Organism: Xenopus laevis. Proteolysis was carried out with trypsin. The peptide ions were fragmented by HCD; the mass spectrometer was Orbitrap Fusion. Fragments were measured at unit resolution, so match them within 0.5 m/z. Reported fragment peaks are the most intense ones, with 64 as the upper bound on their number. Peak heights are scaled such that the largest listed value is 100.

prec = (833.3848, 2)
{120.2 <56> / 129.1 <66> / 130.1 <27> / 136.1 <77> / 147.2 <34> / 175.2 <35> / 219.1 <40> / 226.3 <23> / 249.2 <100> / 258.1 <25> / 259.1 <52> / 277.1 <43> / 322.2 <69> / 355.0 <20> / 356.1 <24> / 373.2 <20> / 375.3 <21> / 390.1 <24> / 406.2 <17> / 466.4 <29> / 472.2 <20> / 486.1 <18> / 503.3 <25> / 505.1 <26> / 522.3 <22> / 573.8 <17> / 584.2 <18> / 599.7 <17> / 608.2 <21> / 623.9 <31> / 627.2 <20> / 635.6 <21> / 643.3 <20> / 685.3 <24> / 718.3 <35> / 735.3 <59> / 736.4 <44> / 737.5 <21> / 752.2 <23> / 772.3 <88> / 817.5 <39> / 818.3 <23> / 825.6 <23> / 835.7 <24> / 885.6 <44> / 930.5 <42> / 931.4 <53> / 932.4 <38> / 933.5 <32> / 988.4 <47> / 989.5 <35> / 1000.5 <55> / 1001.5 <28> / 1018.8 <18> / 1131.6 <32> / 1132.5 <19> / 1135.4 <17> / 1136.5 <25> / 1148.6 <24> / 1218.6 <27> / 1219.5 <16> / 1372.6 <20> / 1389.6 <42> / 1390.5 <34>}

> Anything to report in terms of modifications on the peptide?
The answer is no.

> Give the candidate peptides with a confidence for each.
YLGNSMDLSTFDFR
Confidence in the match: almost certain, 99%

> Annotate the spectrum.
[(120.2, "F immonium"), (175.2, "y1"), (249.2, "a2"), (259.1, "b2-H2O"), (277.1, "b2"), (322.2, "y2"), (584.2, "y4"), (685.3, "y5"), (752.2, "y13^2+"), (772.3, "y6"), (885.6, "y7"), (1000.5, "y8"), (1001.5, "y8 iso1"), (1131.6, "y9"), (1132.5, "y9 iso1"), (1218.6, "y10"), (1219.5, "y10 iso1"), (1372.6, "y12-NH3"), (1389.6, "y12"), (1390.5, "y12 iso1")]

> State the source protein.
Methyl-CpG binding domain protein 3 S homeolog (mbd3.S, Q9PUM8), residues 72 to 85; number of other genes with the same peptide: 3.

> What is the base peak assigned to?
That peak, m/z 249.2, is a2: the first 2 residues (YL), charge 1+, minus CO.

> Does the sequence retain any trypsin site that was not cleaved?
Count: 0.

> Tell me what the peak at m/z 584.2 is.
The signal at m/z 584.2 corresponds to y4, namely the last 4 residues (FDFR), charge 1+.